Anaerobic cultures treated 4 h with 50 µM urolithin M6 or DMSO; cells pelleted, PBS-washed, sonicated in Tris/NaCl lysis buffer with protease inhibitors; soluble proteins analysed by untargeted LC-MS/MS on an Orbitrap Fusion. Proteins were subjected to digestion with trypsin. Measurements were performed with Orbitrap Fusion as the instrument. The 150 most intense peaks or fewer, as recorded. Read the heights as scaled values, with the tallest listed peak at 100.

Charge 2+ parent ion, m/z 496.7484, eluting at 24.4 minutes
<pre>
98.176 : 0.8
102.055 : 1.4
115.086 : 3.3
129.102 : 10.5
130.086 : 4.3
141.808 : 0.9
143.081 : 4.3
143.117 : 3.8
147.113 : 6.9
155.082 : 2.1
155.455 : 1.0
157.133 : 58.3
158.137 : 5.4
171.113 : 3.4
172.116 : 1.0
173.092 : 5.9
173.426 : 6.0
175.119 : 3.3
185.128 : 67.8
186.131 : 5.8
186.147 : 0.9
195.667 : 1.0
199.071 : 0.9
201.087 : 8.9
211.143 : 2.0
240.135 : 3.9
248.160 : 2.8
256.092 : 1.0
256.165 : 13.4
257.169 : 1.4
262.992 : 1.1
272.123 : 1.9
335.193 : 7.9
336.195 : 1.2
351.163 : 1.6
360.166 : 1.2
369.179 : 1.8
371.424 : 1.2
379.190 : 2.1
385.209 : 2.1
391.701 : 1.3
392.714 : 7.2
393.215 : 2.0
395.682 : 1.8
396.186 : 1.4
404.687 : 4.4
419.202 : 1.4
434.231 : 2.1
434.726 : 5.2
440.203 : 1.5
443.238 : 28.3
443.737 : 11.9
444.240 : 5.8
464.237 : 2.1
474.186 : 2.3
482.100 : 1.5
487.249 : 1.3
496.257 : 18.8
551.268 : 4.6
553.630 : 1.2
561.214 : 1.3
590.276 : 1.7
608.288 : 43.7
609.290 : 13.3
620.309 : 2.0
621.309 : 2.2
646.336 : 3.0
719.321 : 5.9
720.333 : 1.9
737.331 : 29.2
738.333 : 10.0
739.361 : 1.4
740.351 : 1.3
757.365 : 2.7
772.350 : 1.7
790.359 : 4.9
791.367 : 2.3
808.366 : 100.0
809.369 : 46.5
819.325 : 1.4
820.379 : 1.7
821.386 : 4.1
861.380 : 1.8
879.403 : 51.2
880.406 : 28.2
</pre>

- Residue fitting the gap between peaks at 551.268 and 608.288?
  Spacing 57.020 -> glycine (G), residue mass 57.021.

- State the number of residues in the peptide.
  Number of residues: 10.

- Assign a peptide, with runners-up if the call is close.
  IAAEGSESTK [0.99]

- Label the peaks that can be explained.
  147.113 y1; 248.160 y2; 335.193 y3; 464.237 y4; 551.268 y5; 608.288 y6; 737.331 y7; 808.366 y8; 404.687 y8^2; 879.403 y9; 440.203 y9^2; 185.128 b2; 256.165 b3; 385.209 b4; 129.102 y1-H2O; 130.086 y1-NH3; 590.276 y6-H2O; 719.321 y7-H2O; 360.166 y7-H2O^2; 790.359 y8-H2O; 395.682 y8-H2O^2; 157.133 a2; 115.086 AA-CO internal; 143.081 AA internal; 173.092 AE-CO internal; 201.087 AE internal; 272.123 AAE internal; 102.055 Imm-E; 158.137 a2+i; 186.131 b2+i; 257.169 b3+i; 336.195 y3+i; 396.186 y8-H2O^2+i; 609.290 y6+i; 738.333 y7+i; 791.367 y8-H2O+i; 809.369 y8+i; 880.406 y9+i

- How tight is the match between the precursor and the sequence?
  The m/z calculates to 496.7484, so the error is 0.0 ppm.

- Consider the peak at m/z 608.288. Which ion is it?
  That peak, m/z 608.288, is y6: the last 6 residues (GSESTK), charge 1+.